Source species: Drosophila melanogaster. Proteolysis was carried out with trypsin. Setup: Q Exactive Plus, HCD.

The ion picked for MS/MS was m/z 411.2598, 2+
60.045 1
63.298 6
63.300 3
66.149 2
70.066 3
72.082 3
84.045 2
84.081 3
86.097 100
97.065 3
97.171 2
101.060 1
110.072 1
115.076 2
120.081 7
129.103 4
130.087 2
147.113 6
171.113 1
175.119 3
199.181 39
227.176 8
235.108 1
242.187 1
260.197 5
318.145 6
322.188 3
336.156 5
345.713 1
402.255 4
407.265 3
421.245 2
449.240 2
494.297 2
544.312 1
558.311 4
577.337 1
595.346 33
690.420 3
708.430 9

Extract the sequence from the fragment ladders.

The precursor's neutral mass is 820.505 Da, given m/z 411.2598 and charge 2+.

y-ion series, C-terminus onward, starting at 19.018 (water plus a proton):
y1 147.113: +128.095 = K
y2 260.197: +113.084 = L/I
y3 407.265: +147.068 = F
y4 494.297: +87.032 = S
y5 595.346: +101.049 = T
y6 708.430: +113.084 = L/I
Whole peptide (MH+) minus the last y ion: 113.08 = L/I

LLTSFLK is the matched peptide, and its calculated mass is 820.506 Da. The masses do not tell L from I, so that choice is not read from the ladders.

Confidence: firm, 99%
Fragment ions: 86.10 immonium L/I | 199.18 a2 | 595.35 y5 | 708.43 y6 | 227.18 b2 | 120.08 immonium F | 147.11 y1 | 318.15 int TSF-H2O | 336.16 int TSF | 260.20 y2 | 402.26 precursor-H2O²⁺ | 129.10 y1-H2O | 690.42 y6-H2O | 407.27 y3 | 84.08 immonium K-NH3 | 130.09 y1-NH3 | 494.30 y4 | 449.24 int LTSF | 242.19 y2-H2O | 577.34 y5-H2O | 544.31 b5-H2O | 345.71 y6-H2O²⁺ | 235.11 int SF | 60.05 immonium S